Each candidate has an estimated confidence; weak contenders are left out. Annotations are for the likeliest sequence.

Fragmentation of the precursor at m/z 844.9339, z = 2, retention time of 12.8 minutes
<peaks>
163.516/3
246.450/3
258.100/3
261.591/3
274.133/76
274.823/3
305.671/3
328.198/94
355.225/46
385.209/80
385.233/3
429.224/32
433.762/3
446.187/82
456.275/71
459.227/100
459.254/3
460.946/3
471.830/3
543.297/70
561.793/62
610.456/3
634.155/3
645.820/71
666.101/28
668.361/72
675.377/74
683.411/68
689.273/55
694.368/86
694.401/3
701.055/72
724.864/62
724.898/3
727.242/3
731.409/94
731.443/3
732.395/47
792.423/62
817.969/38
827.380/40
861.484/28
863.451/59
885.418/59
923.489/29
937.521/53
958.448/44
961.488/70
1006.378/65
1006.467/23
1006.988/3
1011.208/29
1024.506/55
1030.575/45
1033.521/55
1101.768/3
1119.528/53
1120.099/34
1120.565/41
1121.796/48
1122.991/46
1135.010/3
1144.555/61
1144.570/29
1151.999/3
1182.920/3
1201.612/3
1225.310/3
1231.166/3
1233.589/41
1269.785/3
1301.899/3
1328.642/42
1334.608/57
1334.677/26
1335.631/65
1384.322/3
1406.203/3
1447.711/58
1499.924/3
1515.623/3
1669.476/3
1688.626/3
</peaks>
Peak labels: 355.225 [b3] | 456.275 [b4] | 683.411 [b6] | 731.409 [y7] | 958.448 [b8] | 1006.467 [y9] | 1119.528 [y10] | 1233.589 [y11] | 1328.642 [b12] | 1334.608 [y12] | 1447.711 [y13]
Ranking:
* [+57.0215]-ALITNIC[+57.0215]DGELASVR (0.35)
Measured neutral mass: 1687.853 Da

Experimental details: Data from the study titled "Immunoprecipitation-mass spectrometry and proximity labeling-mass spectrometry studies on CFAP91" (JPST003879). Species of origin: Mus musculus. Recorded for this sample: method: nanoLC-MS/MS, timsTOF Pro. The enzyme used for digestion was trypsin.